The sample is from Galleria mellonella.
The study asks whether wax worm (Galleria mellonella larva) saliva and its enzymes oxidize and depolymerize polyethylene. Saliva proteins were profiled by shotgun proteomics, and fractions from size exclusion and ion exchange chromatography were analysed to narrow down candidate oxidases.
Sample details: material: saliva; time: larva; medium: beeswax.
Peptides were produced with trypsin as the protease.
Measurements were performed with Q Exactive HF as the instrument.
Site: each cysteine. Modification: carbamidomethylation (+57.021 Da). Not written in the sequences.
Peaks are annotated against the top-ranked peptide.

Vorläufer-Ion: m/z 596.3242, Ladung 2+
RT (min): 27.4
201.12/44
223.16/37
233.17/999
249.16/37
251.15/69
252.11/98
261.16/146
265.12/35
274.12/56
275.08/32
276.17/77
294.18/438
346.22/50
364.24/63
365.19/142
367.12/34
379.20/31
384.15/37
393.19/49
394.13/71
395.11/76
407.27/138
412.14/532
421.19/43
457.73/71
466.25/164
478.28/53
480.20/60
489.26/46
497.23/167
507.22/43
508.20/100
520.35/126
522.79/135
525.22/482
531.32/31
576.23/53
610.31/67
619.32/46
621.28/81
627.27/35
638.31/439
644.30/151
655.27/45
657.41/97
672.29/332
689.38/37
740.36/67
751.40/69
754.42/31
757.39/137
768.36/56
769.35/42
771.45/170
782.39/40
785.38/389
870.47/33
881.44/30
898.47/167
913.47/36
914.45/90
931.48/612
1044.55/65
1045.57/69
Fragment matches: [(294.18, "y2 +FK"), (407.27, "y3 +I"), (520.35, "y4 +I"), (657.41, "y5 +H"), (771.45, "y6 +N"), (931.48, "y7 +C"), (466.25, "y7++"), (522.79, "y8++ +I"), (261.16, "b2 +FI"), (421.19, "b3 +C"), (672.29, "b5 +NH"), (785.38, "b6 +I"), (393.19, "b6++"), (898.47, "b7 +I"), (276.17, "y2-H2O"), (754.42, "y6-NH3"), (914.45, "y7-NH3"), (457.73, "y7-NH3++"), (655.27, "b5-NH3"), (768.36, "b6-NH3"), (881.44, "b7-NH3"), (233.17, "a2"), (644.30, "a5"), (757.39, "a6"), (870.47, "a7"), (223.16, "internal HI-CO"), (251.15, "internal HI"), (252.11, "internal NH"), (275.08, "internal CN"), (364.24, "internal HII"), (365.19, "internal NHI"), (412.14, "internal CNH"), (478.28, "internal NHII"), (525.22, "internal ICNH")]
Proposed sequence: FICNHIIFK [secure]
Modified residues: only the fixed ones
Precursor error: +5.7 ppm
Explained intensity: 75%
Bond coverage: 7 of 8
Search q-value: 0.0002
Species: Galleria mellonella
Observed mass: 1190.634 Da